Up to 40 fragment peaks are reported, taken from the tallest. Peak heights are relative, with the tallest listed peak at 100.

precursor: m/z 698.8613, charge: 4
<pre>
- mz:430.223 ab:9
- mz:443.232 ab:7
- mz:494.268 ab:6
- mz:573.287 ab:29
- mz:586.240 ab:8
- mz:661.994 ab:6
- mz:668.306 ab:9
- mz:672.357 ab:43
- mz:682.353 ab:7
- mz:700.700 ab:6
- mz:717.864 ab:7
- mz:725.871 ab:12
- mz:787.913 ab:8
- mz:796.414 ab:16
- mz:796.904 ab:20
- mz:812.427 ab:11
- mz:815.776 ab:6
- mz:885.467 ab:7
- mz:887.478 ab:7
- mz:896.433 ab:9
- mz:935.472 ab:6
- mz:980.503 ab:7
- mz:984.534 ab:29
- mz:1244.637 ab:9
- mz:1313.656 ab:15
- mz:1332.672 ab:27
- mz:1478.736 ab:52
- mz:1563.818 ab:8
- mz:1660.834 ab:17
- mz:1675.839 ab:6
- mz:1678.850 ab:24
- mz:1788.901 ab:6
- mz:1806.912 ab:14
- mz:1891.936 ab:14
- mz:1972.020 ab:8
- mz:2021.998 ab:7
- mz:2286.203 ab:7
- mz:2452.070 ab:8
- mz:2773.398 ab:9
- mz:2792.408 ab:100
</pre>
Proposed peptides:
1) ESDRRPGSFVLSFLSQTNVVNHFR, 90%
Modifications: none
Theoretical neutral mass: 2791.4154 Da
Precursor error: +0.2 ppm
Explained intensity: 56%
Protein: Ras GTPase-activating protein 1 (Rasa1, E9PYG6)
Residues: 199-222
Precursor neutral mass: 2791.416 Da
Stretches of unproven order: E1-L11, S12-F13, N21-R24
Ion assignments: 2792.408 parent+ | 1478.736 b13+ | 672.357 y5+ | 573.287 y4+ | 1678.850 b15+ | 1660.834 b15-H2O+ | 796.414 b14++ | 1313.656 b12-H2O+ | 1806.912 b16+ | 1244.637 b11+ | 885.467 y7+ | 2021.998 b18+ | 1788.901 b16-H2O+

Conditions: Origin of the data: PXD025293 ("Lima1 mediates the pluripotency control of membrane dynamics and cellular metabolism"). The sample originates from Mus musculus. For digestion, trypsin was used. Mass spectrometer used: timsTOF Pro. Note that fragments of known charge are reported as if singly charged.